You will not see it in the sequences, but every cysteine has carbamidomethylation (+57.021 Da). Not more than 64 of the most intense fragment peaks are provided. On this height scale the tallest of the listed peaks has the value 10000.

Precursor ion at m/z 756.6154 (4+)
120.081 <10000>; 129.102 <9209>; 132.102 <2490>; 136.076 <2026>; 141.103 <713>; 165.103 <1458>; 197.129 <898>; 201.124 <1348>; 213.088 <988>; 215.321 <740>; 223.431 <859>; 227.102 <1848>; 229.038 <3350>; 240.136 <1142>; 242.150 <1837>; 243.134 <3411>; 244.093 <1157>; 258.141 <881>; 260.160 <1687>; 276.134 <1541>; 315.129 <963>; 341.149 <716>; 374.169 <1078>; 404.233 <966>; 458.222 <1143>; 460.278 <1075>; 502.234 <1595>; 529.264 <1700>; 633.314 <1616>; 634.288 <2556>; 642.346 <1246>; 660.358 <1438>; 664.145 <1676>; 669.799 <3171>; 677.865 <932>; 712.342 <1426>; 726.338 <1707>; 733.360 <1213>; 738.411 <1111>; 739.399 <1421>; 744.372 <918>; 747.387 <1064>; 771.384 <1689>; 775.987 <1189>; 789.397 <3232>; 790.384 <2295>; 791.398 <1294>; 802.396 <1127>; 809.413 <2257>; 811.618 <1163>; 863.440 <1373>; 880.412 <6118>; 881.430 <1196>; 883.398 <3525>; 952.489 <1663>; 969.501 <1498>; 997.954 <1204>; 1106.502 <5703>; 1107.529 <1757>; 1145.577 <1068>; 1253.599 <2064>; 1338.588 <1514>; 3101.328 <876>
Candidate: KEKEFEETMDALQADIDQLEAEKAEL, 0.90
Modified residues: none
Chemical formula: C129H207N31O50S
Error: -0.1 ppm
Backbone bonds with an ion: 12 of 25
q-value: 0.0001
Taxon: Homo sapiens
Residues the ladder does not order: K1-E2, K3-E6, E7-D10, A14-D15, D17-L19, A21-E22, K23-E25
Peaks accounted for:
132.102 → y1
460.278 → y4
660.358 → y6
789.397 → y7
1145.577 → y10
258.141 → b2
791.398 → b6
634.288 → b10 2+
1338.588 → b11
669.799 → b11 2+
726.338 → b12 2+
790.384 → b13 2+
883.398 → b15 2+
243.134 → y2-H2O
642.346 → y6-H2O
771.384 → y7-H2O
240.136 → b2-H2O
502.234 → b8-H2O 2+
315.129 → int. QAD
120.081 → immonium F

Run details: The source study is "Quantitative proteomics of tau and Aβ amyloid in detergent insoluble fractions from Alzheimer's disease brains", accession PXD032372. The sample is from Homo sapiens. Sample details: material: frontal cortex; clinical group: Alzheimer's disease. For digestion, Lys-N was used. Instrument used: Orbitrap Eclipse. Fragmentation used: HCD.